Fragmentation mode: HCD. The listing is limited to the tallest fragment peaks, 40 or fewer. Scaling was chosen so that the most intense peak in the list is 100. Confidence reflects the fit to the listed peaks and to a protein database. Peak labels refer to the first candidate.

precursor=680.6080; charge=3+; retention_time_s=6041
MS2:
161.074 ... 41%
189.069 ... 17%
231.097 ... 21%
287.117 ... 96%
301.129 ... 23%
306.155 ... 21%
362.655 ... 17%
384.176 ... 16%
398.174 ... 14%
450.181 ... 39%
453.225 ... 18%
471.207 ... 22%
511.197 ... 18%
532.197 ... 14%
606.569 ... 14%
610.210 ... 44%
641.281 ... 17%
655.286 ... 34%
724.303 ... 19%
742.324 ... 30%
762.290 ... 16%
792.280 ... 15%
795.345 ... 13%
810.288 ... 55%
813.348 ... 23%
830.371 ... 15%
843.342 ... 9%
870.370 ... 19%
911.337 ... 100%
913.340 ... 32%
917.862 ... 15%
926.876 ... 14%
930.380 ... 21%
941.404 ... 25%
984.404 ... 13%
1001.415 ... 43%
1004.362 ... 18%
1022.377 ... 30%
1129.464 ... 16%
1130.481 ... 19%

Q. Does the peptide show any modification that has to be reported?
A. Yes: carbamidomethylation on C15.

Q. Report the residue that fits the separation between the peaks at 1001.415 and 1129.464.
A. The gap comes to 128.049. The residue that fits is glutamine (Q), residue mass 128.059.

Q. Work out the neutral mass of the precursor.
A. Computed: 2038.802 Da. Method: (m/z − 1.00728) × 3.

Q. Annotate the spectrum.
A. [(287.117, "y2"), (450.181, "y3"), (610.210, "y4"), (810.288, "y6"), (911.337, "y7"), (189.069, "b2"), (641.281, "b6"), (843.342, "b8"), (930.380, "b9"), (1001.415, "b10"), (1129.464, "b11"), (792.280, "y6-H2O"), (1022.377, "y8-NH3"), (511.197, "y8-H2O^2"), (917.862, "y16-NH3^2"), (161.074, "a2"), (231.097, "int(TE)"), (301.129, "int(YH)"), (306.155, "int(PAH)"), (453.225, "int(PAHF)"), (532.197, "int(AC[Carbamidomethyl]YH)"), (655.286, "int(PAHFSD)")]

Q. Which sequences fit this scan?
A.
#1 GMPAHFSDSAQTEAC[Carbamidomethyl]YHM (99%)

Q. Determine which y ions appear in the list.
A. y2, y3, y4, y6 and y7.

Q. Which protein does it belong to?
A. Fermitin family homolog 3 (FERMT3, Q86UX7), residues 180 to 197.

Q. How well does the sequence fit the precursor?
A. The theoretical m/z is 680.6063, which gives an error of +2.5 ppm.

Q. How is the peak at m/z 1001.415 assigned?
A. The identity of the m/z 1001.415 peak is b10: the first 10 residues (GMPAHFSDSA), charge 1+.